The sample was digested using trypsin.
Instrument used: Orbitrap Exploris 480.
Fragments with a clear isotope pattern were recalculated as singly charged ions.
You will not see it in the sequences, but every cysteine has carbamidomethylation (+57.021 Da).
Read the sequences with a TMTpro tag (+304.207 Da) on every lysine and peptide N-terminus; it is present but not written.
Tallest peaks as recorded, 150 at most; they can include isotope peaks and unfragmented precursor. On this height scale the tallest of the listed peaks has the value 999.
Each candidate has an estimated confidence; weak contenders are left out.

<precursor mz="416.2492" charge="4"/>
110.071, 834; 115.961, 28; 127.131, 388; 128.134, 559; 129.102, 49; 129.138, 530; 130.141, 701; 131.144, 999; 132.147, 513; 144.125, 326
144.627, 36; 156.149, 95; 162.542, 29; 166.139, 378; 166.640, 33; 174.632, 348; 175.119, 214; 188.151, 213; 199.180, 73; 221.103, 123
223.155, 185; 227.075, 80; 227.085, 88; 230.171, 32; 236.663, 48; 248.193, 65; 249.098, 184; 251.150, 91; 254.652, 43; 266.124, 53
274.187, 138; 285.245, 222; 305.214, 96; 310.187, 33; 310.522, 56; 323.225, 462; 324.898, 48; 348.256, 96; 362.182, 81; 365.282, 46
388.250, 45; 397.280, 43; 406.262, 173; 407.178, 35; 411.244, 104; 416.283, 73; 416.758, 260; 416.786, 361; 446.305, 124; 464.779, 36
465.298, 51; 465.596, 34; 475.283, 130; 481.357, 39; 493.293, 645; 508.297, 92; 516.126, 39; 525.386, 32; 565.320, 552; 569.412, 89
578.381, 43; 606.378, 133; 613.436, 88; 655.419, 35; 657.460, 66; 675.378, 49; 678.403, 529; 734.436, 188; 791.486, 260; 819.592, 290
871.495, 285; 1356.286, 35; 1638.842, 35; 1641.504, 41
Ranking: {"TSIQHIIGPHVR": 0.99}
Elemental formula: C68[13C]7H125N21[15N]2O19
Mass error: -1.2 ppm
Share of listed intensity explained: 63%
Bond coverage: 11 of 11
Neutral mass: 1660.968 Da
Fragment matches: Imm-H 110.071, reporter 127.131, reporter 128.134, reporter 129.138, reporter 130.141, reporter 131.144, reporter 132.147, y1 175.119, HI-CO internal 223.155, HI internal 251.150, y4++ 254.652, QH internal 266.124, y2 274.187, intact tag 305.214, y8+++ 310.187, b1 406.262, y3 411.244, y8++ 464.779, a2 465.298, b2-H2O 475.283, b2 493.293, y4 508.297, y5 565.320, a3 578.381, b3 606.378, y6 678.403, b4 734.436, y7 791.486, b5 871.495